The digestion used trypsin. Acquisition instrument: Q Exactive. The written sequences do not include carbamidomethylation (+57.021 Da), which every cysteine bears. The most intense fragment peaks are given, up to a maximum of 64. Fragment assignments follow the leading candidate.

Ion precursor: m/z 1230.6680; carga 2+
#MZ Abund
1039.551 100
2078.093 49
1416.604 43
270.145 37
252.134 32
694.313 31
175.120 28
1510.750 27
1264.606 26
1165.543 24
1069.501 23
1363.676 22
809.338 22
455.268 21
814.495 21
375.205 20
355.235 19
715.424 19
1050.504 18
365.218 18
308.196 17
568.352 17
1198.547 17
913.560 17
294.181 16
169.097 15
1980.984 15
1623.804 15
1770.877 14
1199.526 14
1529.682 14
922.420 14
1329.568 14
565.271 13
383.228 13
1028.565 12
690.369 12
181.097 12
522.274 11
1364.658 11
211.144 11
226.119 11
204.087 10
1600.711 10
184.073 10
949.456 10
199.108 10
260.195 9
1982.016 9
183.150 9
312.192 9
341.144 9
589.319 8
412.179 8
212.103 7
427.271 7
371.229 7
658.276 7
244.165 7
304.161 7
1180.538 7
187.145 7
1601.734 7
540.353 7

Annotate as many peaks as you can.
260.195 (y2) | 589.319 (y5) | 690.369 (y6) | 949.456 (y8) | 1050.504 (y9) | 1165.543 (y10) | 1264.606 (y11) | 1363.676 (y12) | 1510.750 (y13) | 1623.804 (y14) | 1770.877 (y15) | 2078.093 (y18) | 1039.551 (y18++) | 169.097 (b2) | 270.145 (b3) | 383.228 (b4) | 371.229 (y3-H2O) | 252.134 (b3-H2O) | 365.218 (b4-H2O) | 355.235 (a4) | 181.097 (int. PT-H2O) | 183.150 (int. LP-CO) | 199.108 (int. PT) | 211.144 (int. LP) | 294.181 (int. PTL-H2O) | 308.196 (int. LPP) | 312.192 (int. PTL) | 455.268 (int. PPIF) | 568.352 (int. PPIFL)

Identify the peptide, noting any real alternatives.
1. APTLPPIFLFVVDTCVTAEELK | highly likely, 90%